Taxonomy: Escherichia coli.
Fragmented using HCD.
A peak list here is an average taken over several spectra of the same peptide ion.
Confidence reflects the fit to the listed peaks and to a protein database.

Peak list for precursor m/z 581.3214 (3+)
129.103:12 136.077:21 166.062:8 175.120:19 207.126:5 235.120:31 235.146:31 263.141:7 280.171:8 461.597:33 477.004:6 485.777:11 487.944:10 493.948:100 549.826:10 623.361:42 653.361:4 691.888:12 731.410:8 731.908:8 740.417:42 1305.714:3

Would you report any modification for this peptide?
None to report.

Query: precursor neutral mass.
That works out to 1740.942 Da: (m/z − 1.00728) × 3.

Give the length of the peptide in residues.
Residue count: 14.

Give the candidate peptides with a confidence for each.
YVPHFKPGKELRDR
Reliability: 0.99
Competing matches: -

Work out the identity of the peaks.
  175.120 y1
  280.171 y4^2
  485.777 y8^2
  549.826 y9^2
  623.361 y10^2
  691.888 y11^2
  461.597 y11^3
  740.417 y12^2
  493.948 y12^3
  263.141 b2
  731.410 y12-H2O^2
  731.908 y12-NH3^2
  235.146 a2
  207.126 internal PH-CO
  235.120 internal PH
  136.077 imm(Y)